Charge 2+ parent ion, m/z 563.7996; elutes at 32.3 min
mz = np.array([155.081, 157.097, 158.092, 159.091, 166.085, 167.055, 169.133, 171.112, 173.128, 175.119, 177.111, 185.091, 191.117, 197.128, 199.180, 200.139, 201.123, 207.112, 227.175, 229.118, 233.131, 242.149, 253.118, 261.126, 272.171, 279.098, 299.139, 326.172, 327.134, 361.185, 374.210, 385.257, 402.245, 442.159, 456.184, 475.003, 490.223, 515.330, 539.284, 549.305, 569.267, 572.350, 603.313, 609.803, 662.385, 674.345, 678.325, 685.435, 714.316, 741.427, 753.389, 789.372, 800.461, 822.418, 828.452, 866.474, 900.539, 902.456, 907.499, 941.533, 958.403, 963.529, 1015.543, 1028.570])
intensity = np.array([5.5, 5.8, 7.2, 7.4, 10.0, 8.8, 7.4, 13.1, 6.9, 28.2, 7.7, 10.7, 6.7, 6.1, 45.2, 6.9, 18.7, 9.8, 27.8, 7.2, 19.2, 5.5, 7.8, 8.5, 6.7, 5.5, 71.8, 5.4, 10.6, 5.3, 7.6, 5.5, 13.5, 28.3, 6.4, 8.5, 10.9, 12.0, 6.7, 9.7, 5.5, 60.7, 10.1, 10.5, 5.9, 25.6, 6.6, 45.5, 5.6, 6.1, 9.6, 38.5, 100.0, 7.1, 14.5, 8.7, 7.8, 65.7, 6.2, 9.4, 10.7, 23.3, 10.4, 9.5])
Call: YYDLGILNR
Confidence in the match: 99%
Modifications: none
Formula: C52H79N13O15
Bond coverage: 7 of 8
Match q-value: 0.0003
Order taken from the database: L7-N8
Assignments:
- 158.092: y1-17
- 175.119: y1
- 299.139: a2
- 327.134: b2
- 402.245: y3
- 442.159: b3
- 515.330: y4
- 572.350: y5
- 685.435: y6
- 800.461: y7
- 963.529: y8

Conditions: Organism of origin: Nicotiana benthamiana. Sample details: material: leaf; treatment: biotin labelling; time: 30 min; extract: streptavidin enrichment of biotinylated proteins. Digest: trypsin. The spectra come from Q Exactive, and fragmentation was by HCD.